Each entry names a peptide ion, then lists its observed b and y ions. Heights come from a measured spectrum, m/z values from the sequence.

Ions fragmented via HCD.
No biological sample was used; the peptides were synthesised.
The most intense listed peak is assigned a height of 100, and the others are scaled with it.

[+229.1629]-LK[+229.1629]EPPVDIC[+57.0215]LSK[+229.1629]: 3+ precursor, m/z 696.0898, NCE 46
mz 1257.707 intens 6 <y9>,
mz 1237.756 intens 10 <b7>,
mz 1160.655 intens 4 <y8>,
mz 1122.729 intens 1 <b6>,
mz 1063.602 intens 5 <y7>,
mz 964.534 intens 14 <y6>,
mz 926.608 intens 4 <b4>,
mz 849.507 intens 16 <y5>,
mz 829.555 intens 32 <b3>,
mz 736.422 intens 41 <y4>,
mz 700.512 intens 26 <b2>,
mz 675.924 intens 2 <b8^2>,
mz 619.381 intens 85 <b7^2>,
mz 576.392 intens 38 <y3>,
mz 561.868 intens 10 <b6^2>,
mz 512.334 intens 7 <b5^2>,
mz 463.807 intens 80 <b4^2>,
mz 463.308 intens 100 <y2>,
mz 415.281 intens 79 <b3^2>,
mz 376.276 intens 45 <y1>,
mz 350.760 intens 25 <b2^2>,
mz 343.254 intens 39 <b1>

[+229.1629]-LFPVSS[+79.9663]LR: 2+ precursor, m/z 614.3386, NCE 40
mz 686.444 intens 38 <b4>,
mz 587.375 intens 8 <b3>,
mz 490.323 intens 100 <b2>,
mz 343.254 intens 99 <b1>,
mz 288.203 intens 32 <y2>,
mz 175.119 intens 61 <y1>

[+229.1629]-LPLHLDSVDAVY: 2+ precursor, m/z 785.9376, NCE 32
mz 1290.725 intens 3 <b10>,
mz 1219.688 intens 2 <b9>,
mz 1104.661 intens 1 <b8>,
mz 1005.593 intens 1 <b7>,
mz 918.561 intens 3 <b6>,
mz 803.534 intens 4 <b5>,
mz 695.401 intens 4 <b11^2>,
mz 690.450 intens 10 <b4>,
mz 645.866 intens 43 <b10^2>,
mz 610.348 intens 100 <b9^2>,
mz 553.391 intens 10 <b3>,
mz 552.834 intens 4 <b8^2>,
mz 503.300 intens 19 <b7^2>,
mz 459.784 intens 21 <b6^2>,
mz 343.254 intens 5 <b1>,
mz 281.150 intens 1 <y2>,
mz 182.081 intens 1 <y1>

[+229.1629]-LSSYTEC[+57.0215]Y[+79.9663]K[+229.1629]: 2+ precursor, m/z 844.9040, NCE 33
mz 1346.554 intens 28 <y8>,
mz 1313.532 intens 6 <b8>,
mz 1259.522 intens 20 <y7>,
mz 1172.490 intens 9 <y6>,
mz 1070.503 intens 7 <b7>,
mz 1009.426 intens 26 <y5>,
mz 910.472 intens 21 <b6>,
mz 908.379 intens 6 <y4>,
mz 781.429 intens 19 <b5>,
mz 779.336 intens 24 <y3>,
mz 680.382 intens 30 <b4>,
mz 619.305 intens 12 <y2>,
mz 517.318 intens 35 <b3>,
mz 430.286 intens 46 <b2>,
mz 376.276 intens 57 <y1>,
mz 343.254 intens 100 <b1>

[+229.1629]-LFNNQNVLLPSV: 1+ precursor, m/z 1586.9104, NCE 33
mz 1285.747 intens 53 <b9>,
mz 1172.662 intens 100 <b8>,
mz 1059.578 intens 82 <b7>,
mz 960.510 intens 64 <b6>,
mz 846.467 intens 24 <b5>,
mz 718.409 intens 14 <b4>,
mz 604.366 intens 13 <b3>,
mz 490.323 intens 14 <b2>,
mz 343.254 intens 14 <b1>,
mz 302.171 intens 4 <y3>

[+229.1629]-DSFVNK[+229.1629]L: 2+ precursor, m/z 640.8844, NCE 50
mz 936.572 intens 1 <y6>,
mz 792.409 intens 7 <b5>,
mz 702.471 intens 3 <y4>,
mz 678.366 intens 12 <b4>,
mz 603.403 intens 10 <y3>,
mz 579.298 intens 50 <b3>,
mz 489.360 intens 11 <y2>,
mz 432.229 intens 89 <b2>,
mz 345.197 intens 100 <b1>,
mz 132.102 intens 1 <y1>

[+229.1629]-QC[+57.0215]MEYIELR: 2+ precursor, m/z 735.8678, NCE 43
mz 1183.532 intens 2 <b7>,
mz 1113.507 intens 5 <y8>,
mz 1054.490 intens 4 <b6>,
mz 953.476 intens 3 <y7>,
mz 941.406 intens 28 <b5>,
mz 822.436 intens 4 <y6>,
mz 778.343 intens 76 <b4>,
mz 693.393 intens 15 <y5>,
mz 649.300 intens 28 <b3>,
mz 530.330 intens 6 <y4>,
mz 518.259 intens 44 <b2>,
mz 417.246 intens 8 <y3>,
mz 358.229 intens 42 <b1>,
mz 288.203 intens 98 <y2>,
mz 175.119 intens 100 <y1>